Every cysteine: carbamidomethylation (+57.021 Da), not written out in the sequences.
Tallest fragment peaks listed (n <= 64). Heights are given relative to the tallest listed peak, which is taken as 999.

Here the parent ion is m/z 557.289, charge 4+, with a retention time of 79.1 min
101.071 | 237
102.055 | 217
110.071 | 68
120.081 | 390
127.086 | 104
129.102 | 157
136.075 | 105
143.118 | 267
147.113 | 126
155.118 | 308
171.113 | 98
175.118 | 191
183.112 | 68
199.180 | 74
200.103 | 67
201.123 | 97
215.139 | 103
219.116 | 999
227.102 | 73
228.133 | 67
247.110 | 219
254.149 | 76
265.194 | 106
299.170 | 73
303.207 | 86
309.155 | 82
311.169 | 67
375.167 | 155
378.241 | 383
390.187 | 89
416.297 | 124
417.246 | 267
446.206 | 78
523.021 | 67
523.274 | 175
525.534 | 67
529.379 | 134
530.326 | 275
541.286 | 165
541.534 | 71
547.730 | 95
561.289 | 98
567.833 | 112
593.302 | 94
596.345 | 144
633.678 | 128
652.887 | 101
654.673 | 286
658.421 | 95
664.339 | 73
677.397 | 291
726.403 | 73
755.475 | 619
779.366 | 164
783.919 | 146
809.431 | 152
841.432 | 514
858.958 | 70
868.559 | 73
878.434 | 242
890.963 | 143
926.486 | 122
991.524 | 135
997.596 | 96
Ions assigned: 101.071 -> immonium Q, 102.055 -> immonium E, 110.071 -> immonium H, 143.118 -> internal-AV-CO, 171.113 -> internal-AV, 175.118 -> y(1), 183.112 -> b(2)-CH4SO, 200.103 -> internal-QA, 219.116 -> a(2), 227.102 -> internal-PE, 228.133 -> internal-VQ, 247.110 -> b(2), 265.194 -> y(4)++, 299.170 -> internal-VQA, 311.169 -> b(3)-CH4SO, 375.167 -> b(3), 378.241 -> y(6)++, 416.297 -> y(3), 446.206 -> b(4), 529.379 -> y(4), 541.286 -> parent-CH4SO++++, 541.534 -> parent-CH4SO++++ 13C, 561.289 -> y(14)+++, 567.833 -> y(9)++, 596.345 -> y(10)++, 652.887 -> y(11)++, 658.421 -> y(5), 726.403 -> y(12)++, 755.475 -> y(6), 783.919 -> y(13)++, 809.431 -> y(14)-CH4SO++, 841.432 -> y(14)++, 868.559 -> y(7), 890.963 -> y(15)++, 926.486 -> y(16)++, 997.596 -> y(8)
Interpretation: M(ox)VQAVDDM(ox)LGHEIPELLKR (confidence 0.99)
Mods: oxidation on M1 and oxidation on M8
Explained intensity: 60%
Bonds covered: 16 of 18
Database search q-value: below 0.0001
Precursor neutral mass: 2225.127 Da
Stretches of unproven order: M1-V2, L17-K18

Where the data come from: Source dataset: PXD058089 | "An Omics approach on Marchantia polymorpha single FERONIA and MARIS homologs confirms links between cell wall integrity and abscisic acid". Sample: Marchantia polymorpha. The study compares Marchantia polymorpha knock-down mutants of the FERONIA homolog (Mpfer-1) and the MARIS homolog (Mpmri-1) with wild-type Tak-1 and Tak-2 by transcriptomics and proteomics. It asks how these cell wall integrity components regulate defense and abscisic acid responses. Recorded for this sample: run type: fraction series; material: thallus with rhizoids; pooled conditions: Tak-1, Tak-2, Mpfer-1, Mpmri-1; extract: strong cation exchange fractionation; fraction: SCX fraction 8. For digestion, trypsin was used. The instrument in this experiment was Q Exactive Plus; ions were fragmented by HCD.